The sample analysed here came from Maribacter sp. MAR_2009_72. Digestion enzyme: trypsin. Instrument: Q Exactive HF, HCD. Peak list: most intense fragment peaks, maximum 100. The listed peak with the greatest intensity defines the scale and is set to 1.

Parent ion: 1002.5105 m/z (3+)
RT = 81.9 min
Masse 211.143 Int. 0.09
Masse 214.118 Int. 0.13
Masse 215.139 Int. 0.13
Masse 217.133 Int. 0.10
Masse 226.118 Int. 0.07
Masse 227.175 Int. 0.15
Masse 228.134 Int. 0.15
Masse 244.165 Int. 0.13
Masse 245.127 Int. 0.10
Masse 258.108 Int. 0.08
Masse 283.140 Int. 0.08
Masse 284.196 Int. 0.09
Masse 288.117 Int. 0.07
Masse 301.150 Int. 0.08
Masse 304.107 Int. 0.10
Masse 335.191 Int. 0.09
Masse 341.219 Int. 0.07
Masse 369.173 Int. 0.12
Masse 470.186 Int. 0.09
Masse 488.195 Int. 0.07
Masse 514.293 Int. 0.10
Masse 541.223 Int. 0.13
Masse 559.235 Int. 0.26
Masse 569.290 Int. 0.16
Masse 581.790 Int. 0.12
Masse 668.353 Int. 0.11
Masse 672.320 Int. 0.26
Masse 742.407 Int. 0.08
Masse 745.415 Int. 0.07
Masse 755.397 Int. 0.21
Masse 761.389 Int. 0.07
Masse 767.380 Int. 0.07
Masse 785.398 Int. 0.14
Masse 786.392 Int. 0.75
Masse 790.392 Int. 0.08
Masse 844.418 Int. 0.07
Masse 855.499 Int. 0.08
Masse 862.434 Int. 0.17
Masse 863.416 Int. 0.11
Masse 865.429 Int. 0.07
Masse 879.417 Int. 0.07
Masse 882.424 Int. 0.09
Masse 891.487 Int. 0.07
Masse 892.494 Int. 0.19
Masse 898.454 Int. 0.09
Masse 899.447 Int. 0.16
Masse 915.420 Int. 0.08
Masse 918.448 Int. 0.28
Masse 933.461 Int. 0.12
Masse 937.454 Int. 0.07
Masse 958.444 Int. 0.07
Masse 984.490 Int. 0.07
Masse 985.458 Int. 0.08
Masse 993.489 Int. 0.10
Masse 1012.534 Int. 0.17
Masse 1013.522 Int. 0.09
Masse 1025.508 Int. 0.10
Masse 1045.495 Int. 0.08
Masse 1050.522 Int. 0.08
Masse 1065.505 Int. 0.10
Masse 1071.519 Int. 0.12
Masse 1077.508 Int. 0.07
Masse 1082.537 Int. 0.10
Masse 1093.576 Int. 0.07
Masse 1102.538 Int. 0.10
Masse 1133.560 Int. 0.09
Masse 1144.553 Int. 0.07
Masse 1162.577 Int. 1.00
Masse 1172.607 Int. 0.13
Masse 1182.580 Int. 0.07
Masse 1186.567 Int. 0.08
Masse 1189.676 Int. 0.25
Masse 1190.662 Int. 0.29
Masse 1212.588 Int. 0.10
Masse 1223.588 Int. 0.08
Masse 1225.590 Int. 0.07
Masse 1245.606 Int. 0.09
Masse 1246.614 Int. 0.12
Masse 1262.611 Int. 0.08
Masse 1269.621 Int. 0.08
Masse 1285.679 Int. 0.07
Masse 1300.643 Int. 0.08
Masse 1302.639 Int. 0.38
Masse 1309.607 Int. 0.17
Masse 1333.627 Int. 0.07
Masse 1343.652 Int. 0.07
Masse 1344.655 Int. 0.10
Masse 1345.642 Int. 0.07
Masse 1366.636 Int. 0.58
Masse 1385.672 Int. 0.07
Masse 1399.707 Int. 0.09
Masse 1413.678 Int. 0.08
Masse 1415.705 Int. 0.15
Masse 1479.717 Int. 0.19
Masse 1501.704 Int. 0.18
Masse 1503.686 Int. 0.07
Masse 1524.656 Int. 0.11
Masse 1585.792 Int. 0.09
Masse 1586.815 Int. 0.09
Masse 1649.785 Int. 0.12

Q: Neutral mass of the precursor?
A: Subtract 1.00728 from the m/z and multiply the result by 3: 3004.510 Da.

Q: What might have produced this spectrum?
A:
1. SAEEAAILNISSGLGLIGM[+15.9949]PFYSVYASTK (99%)

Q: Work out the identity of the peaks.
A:
ion	m/z
y3	335.191
y5	569.290
y6	668.353
y7	755.397
y8	918.448
y9	1065.505
y10	1162.577
y10(2+)	581.790
y11	1309.607
y12	1366.636
y13	1479.717
b3	288.117
b5	488.195
b6	559.235
b7	672.320
b8	785.398
b9	899.447
b10	1012.534
y10-H2O	1144.553
y11-CH4SO	1245.606
y21-NH3(2+)	1102.538
y27-NH3(2+)	1415.705
b5-H2O	470.186
b6-H2O	541.223
b8-H2O	767.380
b9-NH3	882.424
b11-NH3	1082.537
b13-H2O	1225.590
internal GLG	228.134
internal LGL	284.196
internal ILN	341.219
y11-CH4SO isotope	1246.614